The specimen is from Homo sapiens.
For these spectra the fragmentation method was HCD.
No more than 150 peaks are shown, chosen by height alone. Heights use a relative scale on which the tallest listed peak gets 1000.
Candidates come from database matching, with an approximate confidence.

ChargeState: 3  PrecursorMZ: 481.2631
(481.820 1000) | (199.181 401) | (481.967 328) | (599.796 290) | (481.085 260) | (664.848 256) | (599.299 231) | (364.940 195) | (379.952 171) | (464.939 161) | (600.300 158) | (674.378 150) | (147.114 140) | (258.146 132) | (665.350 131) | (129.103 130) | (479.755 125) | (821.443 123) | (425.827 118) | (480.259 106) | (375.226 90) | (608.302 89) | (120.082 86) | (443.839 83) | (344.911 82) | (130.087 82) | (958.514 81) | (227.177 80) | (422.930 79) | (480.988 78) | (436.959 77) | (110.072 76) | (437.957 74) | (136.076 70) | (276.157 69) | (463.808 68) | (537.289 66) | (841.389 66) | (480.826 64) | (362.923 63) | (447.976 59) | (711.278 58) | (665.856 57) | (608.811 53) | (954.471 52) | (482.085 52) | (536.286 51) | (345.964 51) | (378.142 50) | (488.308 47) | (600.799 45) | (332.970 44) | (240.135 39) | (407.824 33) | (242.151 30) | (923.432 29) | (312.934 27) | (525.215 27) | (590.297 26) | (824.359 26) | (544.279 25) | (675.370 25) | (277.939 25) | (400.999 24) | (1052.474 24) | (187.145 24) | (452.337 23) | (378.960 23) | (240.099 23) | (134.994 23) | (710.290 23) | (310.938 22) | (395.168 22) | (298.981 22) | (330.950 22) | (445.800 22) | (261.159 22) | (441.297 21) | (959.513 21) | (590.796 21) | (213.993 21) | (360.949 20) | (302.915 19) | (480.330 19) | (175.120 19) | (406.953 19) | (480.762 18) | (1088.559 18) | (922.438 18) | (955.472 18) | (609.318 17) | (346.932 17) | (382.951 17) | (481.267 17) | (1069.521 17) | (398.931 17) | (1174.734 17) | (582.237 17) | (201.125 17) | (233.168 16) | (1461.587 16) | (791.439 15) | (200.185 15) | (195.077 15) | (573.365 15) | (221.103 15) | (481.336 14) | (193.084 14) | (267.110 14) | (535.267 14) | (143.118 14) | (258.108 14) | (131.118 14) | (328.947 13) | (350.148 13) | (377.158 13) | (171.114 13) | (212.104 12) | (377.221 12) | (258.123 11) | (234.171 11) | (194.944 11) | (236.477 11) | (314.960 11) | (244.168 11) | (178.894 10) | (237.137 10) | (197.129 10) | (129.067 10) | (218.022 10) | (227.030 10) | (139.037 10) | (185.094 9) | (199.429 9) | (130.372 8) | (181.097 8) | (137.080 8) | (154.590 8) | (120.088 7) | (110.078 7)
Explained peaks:
- 147.114: y1
- 276.157: y2
- 375.226: y3
- 488.308: y4
- 674.378: y6
- 821.443: y7
- 958.514: y8
- 544.279: y9++
- 608.302: y10++
- 664.848: y11++
- 227.177: b2
- 954.471: b8
- 129.103: y1-H2O
- 130.087: y1-NH3
- 258.146: y2-H2O
- 535.267: y9-H2O++
- 599.299: y10-H2O++
- 599.796: y10-NH3++
- 199.181: a2
- 481.267: precursor+++
- 240.099: internal QE-H2O
- 242.151: internal LQ
- 258.108: internal QE
- 267.110: internal EH
- 377.158: internal QEH-H2O
- 395.168: internal QEH
- 110.072: immonium H
- 120.082: immonium F
- 200.185: a2 13C
- 600.300: y10-NH3++ 13C
- 600.799: y10-NH3++ 13C2
- 665.350: y11++ 13C
- 665.856: y11++ 13C2
- 955.472: b8 13C
- 959.513: y8 13C
Best candidate: LLQEHFGEIVEK
ID confidence: high
PTMs: none; Formula: C66H104N16O20; Calculated mass: 1440.7613 Da; Mass error: +4.3 ppm; Intensity explained: 39%; Source protein: DNA-directed RNA polymerase III subunit RPC3 (POLR3C, Q9BUI4)